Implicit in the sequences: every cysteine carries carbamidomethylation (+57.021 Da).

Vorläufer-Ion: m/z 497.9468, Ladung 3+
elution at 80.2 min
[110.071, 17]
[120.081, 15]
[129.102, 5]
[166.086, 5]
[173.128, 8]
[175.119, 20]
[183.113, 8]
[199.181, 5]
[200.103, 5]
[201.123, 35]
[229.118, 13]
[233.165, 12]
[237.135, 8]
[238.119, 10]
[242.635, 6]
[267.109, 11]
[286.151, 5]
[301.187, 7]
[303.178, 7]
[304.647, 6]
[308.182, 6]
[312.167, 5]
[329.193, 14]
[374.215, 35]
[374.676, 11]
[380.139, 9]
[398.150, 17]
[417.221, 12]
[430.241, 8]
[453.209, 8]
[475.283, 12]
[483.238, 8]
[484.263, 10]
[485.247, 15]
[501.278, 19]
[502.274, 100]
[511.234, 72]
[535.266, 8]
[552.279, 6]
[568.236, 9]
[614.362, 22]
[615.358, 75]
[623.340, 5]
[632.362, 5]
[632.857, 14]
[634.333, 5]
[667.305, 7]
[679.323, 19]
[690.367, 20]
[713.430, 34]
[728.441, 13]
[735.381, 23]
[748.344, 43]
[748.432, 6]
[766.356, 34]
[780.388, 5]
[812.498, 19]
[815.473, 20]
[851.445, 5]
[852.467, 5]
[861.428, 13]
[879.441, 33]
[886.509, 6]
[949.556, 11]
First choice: unknown
Measured neutral mass: 1490.819 Da

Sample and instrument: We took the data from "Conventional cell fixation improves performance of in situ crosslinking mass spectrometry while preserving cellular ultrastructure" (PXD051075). The study's record names Escherichia coli and Homo sapiens. Sample details: strain: A549; material: cells; treatment: 4% formaldehyde fixation; dose: 1 mM labeling reagent; time: 30 min labeling; medium: Ham's F-12K with 10% FBS. Proteolysis: trypsin. Mass spectrometer Orbitrap Eclipse, fragmentation HCD.